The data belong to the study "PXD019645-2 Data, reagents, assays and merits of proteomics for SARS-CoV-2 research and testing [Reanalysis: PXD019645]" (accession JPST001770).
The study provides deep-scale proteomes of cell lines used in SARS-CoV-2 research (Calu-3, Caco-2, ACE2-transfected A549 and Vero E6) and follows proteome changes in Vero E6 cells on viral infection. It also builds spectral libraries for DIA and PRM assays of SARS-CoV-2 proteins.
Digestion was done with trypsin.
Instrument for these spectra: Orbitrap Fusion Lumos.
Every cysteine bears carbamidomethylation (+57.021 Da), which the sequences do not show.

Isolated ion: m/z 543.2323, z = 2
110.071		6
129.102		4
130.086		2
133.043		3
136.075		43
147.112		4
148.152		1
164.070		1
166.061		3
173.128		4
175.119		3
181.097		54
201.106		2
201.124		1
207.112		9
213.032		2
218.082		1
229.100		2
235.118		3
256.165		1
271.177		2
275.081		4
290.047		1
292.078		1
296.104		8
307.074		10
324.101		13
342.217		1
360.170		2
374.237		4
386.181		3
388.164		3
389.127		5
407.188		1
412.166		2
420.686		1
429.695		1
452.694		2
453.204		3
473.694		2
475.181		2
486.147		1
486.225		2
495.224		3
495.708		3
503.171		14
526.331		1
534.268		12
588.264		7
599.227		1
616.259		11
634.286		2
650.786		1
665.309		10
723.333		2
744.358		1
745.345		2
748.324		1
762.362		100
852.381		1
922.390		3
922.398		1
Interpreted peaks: y6 at 762.36; imm(Y) at 136.08; internal-PMCN at 503.17; b2 at 324.10; y4 at 534.27; internal-PMCNI at 616.26; y5 at 665.31; a2 at 296.10; y1-H2O at 129.10; y3 at 374.24; internal-CN at 275.08; y1 at 147.11; imm(C(cam)) at 133.04; internal-CNI at 388.16; internal-PM-CO at 201.11; y1-NH3 at 130.09; internal-PM at 229.10; y7 at 922.40; internal-MC at 292.08
Call: YCPMCNIK (99%)
Molecular formula: C45H72N12O13S3
Calculated monoisotopic mass: 1084.4504 Da
Backbone bonds with an ion: 6 of 7
Precursor neutral mass: 1084.450 Da
Stretches of unproven order: N6-I7